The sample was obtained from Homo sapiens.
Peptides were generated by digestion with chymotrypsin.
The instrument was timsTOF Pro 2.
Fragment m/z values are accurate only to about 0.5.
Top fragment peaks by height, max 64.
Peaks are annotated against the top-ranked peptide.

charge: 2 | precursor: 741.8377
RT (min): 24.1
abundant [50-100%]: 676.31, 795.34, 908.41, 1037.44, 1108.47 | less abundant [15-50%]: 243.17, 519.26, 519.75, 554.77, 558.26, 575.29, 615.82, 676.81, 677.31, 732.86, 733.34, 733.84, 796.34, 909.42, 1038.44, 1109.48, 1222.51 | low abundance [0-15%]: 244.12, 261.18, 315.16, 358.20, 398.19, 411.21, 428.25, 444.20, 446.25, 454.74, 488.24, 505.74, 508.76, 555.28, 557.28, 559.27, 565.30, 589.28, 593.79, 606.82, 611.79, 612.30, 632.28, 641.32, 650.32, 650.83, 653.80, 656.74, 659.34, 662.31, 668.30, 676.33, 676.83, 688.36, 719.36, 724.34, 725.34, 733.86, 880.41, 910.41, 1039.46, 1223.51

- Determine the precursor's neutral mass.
  Computed: 1481.661 Da. Method: (m/z − 1.00728) × 2.

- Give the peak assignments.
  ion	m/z
y2-H2O+	243.17
y2+	261.18
y3-NH3+	358.20
b7++	398.19
y4-H2O+	428.25
y4+	446.25
b8++	454.74
b4+	488.24
b9++	519.26
b10++	554.77
b5-NH3+ or y5-NH3+	558.26
y5+	575.29
b11++	611.79
b6+	632.28
b12++	676.31
y6+	688.36
p-H2O++	732.86
b7+	795.34
b7+ 13C	796.34
a8+	880.41
y8+	908.41
y8+ 13C	909.42
b9+	1037.44
b9+ 13C	1038.44
b10+	1108.47
b10+ 13C	1109.48
b11+	1222.51
b11+ 13C	1223.51

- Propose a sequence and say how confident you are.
  DTDRSGYIEANEL (confidence 0.99)

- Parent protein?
  Calretinin (CALB2, P22676), residues 120 to 132.

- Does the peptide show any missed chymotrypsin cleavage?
  1 missed: after Y7.